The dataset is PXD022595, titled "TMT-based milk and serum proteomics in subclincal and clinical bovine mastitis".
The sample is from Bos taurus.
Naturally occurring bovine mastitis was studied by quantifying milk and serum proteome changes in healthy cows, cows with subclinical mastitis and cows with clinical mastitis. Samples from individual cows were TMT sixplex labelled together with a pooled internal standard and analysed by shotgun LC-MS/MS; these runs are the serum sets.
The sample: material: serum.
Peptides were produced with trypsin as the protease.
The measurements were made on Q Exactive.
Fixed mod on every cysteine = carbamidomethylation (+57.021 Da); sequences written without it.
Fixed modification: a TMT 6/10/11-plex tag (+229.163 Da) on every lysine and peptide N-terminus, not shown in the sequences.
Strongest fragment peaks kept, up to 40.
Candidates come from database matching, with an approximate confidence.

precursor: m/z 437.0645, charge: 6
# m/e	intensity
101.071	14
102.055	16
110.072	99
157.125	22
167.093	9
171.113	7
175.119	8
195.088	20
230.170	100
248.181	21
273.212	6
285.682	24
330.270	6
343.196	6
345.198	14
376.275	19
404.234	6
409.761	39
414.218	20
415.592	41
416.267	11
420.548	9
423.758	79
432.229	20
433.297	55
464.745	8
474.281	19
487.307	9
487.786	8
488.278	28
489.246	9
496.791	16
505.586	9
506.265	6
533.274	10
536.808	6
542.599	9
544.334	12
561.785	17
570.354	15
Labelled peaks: cleaved tag 230.170, H immonium 110.072, b4²⁺ 423.758, y2 433.297, b5²⁺ 488.278, y3²⁺ 285.682, HG internal 195.088, b2-H2O 414.218, b2 432.229, y1 376.275, y8²⁺ 561.785, E immonium 102.055, y3 570.354, Q immonium 101.071, b1 345.198, y2-NH3 416.267, y7²⁺ 533.274, HG-CO internal 167.093, y12³⁺ 505.586, KE internal 487.307, b3 489.246, y9³⁺ 420.548, y6²⁺ 464.745, a2 404.234, y4²⁺ 343.196
Top hit: DSGKEQGPTHGHGWDHGK
Chance of being right: 99%
Modified residues: only the fixed ones
Chemical formula: C105[13C]12H176N31[15N]3O34
Monoisotopic mass: 2616.3402 Da
Share of listed intensity explained: 73%
Cleavages seen: 14 of 17
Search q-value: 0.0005
Order taken from the database: G7-T9, G13-W14